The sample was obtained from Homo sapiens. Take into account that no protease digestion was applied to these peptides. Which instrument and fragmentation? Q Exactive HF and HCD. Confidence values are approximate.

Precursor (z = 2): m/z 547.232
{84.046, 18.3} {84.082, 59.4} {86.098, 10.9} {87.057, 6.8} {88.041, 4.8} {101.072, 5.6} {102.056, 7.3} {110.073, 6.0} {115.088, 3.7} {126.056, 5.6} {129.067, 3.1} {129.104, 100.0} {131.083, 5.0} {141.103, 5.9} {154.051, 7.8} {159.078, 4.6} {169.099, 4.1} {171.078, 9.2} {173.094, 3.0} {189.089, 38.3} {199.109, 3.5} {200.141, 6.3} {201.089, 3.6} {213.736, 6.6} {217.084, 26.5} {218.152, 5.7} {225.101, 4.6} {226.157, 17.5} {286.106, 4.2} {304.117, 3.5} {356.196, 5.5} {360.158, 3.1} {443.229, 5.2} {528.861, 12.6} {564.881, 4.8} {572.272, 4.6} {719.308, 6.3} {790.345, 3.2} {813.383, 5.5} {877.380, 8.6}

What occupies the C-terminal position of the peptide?
L/I, leucine or isoleucine.

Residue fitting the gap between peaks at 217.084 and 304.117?
Spacing 87.033 -> serine (S), residue mass 87.032.

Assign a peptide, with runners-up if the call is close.
1) SESAM(ox)ESHSL (confidence 99%)

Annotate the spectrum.
84.046 imm(E-H2O)
86.098 imm(L/I)
102.056 imm(E)
110.073 imm(H)
189.089 a2
217.084 b2
286.106 b3-H2O
304.117 b3
356.196 y3
360.158 y6²⁺
443.229 y4
572.272 y5
719.308 y6
790.345 y7
813.383 y8-CH4SO
877.380 y8

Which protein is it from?
Ankyrin repeat domain-containing protein 46 (ANKRD46, Q86W74), residues 155 to 164.

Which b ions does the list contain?
b2 and b3.